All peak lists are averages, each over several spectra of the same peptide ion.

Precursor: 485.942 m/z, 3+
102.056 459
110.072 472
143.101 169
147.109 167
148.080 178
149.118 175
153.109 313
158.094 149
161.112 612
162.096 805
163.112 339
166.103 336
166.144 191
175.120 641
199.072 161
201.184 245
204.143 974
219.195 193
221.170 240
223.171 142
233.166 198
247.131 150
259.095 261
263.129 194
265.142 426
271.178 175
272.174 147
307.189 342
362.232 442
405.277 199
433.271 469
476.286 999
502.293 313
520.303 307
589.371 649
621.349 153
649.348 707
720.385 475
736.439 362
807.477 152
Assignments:
immonium E	102.056
y1-17	158.094
y1	175.120
y2-17	271.178
b1	362.232
a2	405.277
b2	433.271
y4	476.286
b3-18	502.293
b3	520.303
y5	589.371
a4	621.349
b4	649.348
b5	720.385
y6	736.439
y7	807.477
Top candidate: (+304.21)-GASEAFISTLR
Estimated confidence: confident
Could also be: nothing close
Protein's organism: Escherichia coli
Order not shown by the fragments: S8-L10

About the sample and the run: Sample from Escherichia coli. Fragmentation was carried out by HCD.